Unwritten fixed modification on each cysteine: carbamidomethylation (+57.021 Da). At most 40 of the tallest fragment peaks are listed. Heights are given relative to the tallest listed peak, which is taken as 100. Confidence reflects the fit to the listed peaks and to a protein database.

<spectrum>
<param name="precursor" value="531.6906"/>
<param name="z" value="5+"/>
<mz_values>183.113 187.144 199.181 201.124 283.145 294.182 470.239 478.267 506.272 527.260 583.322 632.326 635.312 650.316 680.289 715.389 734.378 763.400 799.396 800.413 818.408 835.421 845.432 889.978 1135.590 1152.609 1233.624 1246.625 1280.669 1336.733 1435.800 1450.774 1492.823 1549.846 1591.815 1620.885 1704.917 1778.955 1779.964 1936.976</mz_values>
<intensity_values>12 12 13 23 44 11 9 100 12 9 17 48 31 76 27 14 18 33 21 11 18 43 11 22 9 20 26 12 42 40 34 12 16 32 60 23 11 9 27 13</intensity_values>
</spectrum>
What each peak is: 294.182 -> y2 +FK; 478.267 -> y4 +PS; 650.316 -> y6 +GD; 763.400 -> y7 +I; 1152.609 -> b10; 1336.733 -> b12 +AL; 1435.800 -> b13 +V; 1492.823 -> b14 +G; 1549.846 -> b15 +G; 1620.885 -> b16 +A; 1778.955 -> b18 +TG; 889.978 -> b18²⁺; 470.239 -> b8-NH3²⁺; 1135.590 -> b10-NH3; 1704.917 -> b17-NH3
Candidate: RFQMAGHKPVALVGGATGLIGDPSFK
Conf.: 0.90
PTMs: none | Molecular formula: C120H192N34O32S | Intensity explained: 44% | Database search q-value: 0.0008 | Protein: Tyrosine--tRNA ligase (tyrS, A0AB37VG51) | Taxon: Enterobacter cloacae | Order taken from the database: R1-V10, A11-L12, T17-G18, G21-D22, P23-S24, F25-K26

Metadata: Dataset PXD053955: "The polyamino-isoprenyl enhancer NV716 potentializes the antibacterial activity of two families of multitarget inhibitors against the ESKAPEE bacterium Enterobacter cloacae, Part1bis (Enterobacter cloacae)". Biological source: Enterobacter cloacae. Sample conditions: strain: ATCC 23355; material: cell lysate; extract: streptavidin enrichment of click-labelled proteins. Cleaved with trypsin. Run on Q Exactive Plus. Processing: isotope clusters collapsed and converted to charge 1; other peaks left as measured.